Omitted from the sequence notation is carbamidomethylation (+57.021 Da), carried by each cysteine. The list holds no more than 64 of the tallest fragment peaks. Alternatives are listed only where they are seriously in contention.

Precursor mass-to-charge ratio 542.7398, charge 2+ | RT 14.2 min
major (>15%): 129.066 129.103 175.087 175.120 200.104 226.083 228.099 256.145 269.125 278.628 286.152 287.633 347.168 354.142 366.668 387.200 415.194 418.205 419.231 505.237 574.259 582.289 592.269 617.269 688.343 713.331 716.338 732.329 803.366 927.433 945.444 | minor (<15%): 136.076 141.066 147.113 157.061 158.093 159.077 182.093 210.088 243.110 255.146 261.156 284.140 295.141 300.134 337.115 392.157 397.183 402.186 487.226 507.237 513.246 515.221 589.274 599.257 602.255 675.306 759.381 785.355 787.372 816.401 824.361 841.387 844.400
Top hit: ENQMYGTNK
Conf.: high
Precursor mass error: -0.4 ppm; Intensity explained: 11%; Backbone bonds with an ion: 5 of 8; Species: Homo sapiens; Order not shown by the fragments: E1-N2, Y5-T7
Interpreted peaks:
- y1, 147.113
- y2, 261.156
- y5, 582.289
- y6, 713.331
- y7, 841.387
- y1-H2O, 129.103
- y7-NH3, 824.361
- b2-H2O, 226.083
- b3-H2O, 354.142
- immonium Y, 136.076

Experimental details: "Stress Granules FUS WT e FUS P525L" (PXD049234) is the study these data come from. The origin of the sample is Homo sapiens. The sample: material: stress granule immunoprecipitate; genotype: FUS P525L; treatment: anti-GFP pull-down (GFP-G3BP1); stress: sodium arsenite 0.5 mM. The peptides result from digestion with trypsin. Which instrument and fragmentation? Orbitrap Exploris 480 and HCD.